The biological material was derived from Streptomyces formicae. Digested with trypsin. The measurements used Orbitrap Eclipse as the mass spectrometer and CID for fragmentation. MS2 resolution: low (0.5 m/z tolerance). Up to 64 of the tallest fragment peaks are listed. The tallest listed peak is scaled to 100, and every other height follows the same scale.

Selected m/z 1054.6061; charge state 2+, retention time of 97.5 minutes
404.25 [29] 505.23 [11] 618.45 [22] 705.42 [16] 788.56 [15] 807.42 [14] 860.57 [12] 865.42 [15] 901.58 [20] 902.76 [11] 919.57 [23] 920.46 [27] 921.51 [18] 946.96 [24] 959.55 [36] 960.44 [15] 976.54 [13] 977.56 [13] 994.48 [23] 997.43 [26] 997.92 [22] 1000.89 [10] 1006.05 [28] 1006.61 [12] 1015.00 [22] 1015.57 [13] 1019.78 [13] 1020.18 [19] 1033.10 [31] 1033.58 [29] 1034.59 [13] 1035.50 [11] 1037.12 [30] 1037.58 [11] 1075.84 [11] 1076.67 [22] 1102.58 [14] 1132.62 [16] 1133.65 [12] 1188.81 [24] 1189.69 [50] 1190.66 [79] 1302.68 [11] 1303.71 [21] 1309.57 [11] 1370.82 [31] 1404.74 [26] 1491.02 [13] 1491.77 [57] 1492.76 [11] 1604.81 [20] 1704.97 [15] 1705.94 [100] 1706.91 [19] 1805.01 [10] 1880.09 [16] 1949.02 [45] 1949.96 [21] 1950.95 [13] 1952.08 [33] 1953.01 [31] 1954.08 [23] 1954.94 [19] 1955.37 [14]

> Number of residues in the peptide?
Length: 17 residues.

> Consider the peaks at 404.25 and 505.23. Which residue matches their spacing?
With a residue mass of 101.05, threonine (T) matches the gap of 100.98.

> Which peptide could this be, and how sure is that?
  [TMTpro]-VTLSTIGVLC[Carbamidomethyl]QLGSTVR (prob. 99%)

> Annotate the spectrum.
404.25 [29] [b(1)] 505.23 [11] [b(2)] 618.45 [22] [b(3)] 705.42 [16] [b(4)] 788.56 [15] [b(5)-H2O] 807.42 [14] [unknown] 860.57 [12] [unknown] 865.42 [15] [unknown] 901.58 [20] [b(6)-H2O] 902.76 [11] [b(6)-H2O iso1] 919.57 [23] [b(6)] 920.46 [27] [y(8)] 921.51 [18] [y(8) iso1] 946.96 [24] [unknown] 959.55 [36] [unknown] 960.44 [15] [unknown] 976.54 [13] [b(7)] 977.56 [13] [unknown] 994.48 [23] [unknown] 997.43 [26] [unknown] 997.92 [22] [unknown] 1000.89 [10] [unknown] 1006.05 [28] [unknown] 1006.61 [12] [unknown] 1015.00 [22] [unknown] 1015.57 [13] [y(9)-H2O] 1019.78 [13] [unknown] 1020.18 [19] [unknown] 1033.10 [31] [unknown] 1033.58 [29] [y(9)] 1034.59 [13] [y(9) iso1] 1035.50 [11] [unknown] 1037.12 [30] [unknown] 1037.58 [11] [unknown] 1075.84 [11] [unknown] 1076.67 [22] [unknown] 1102.58 [14] [unknown] 1132.62 [16] [y(10)] 1133.65 [12] [y(10) iso1] 1188.81 [24] [b(9)] 1189.69 [50] [y(11)] 1190.66 [79] [unknown] 1302.68 [11] [y(12)] 1303.71 [21] [unknown] 1309.57 [11] [unknown] 1370.82 [31] [unknown] 1404.74 [26] [unknown] 1491.02 [13] [unknown] 1491.77 [57] [unknown] 1492.76 [11] [unknown] 1604.81 [20] [unknown] 1704.97 [15] [y(16)] 1705.94 [100] [unknown] 1706.91 [19] [unknown] 1805.01 [10] [unknown] 1880.09 [16] [unknown] 1949.02 [45] [unknown] 1949.96 [21] [unknown] 1950.95 [13] [unknown] 1952.08 [33] [unknown] 1953.01 [31] [unknown] 1954.08 [23] [unknown] 1954.94 [19] [unknown] 1955.37 [14] [unknown]

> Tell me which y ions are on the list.
y8, y9, y10, y11, y12 and y16.

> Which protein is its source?
Ubiquinone biosynthesis monooxygenase UbiB (KY5_5313c, A0A291QF47), residues 410 to 426.

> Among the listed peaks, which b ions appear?
b1, b2, b3, b4, b6, b7 and b9.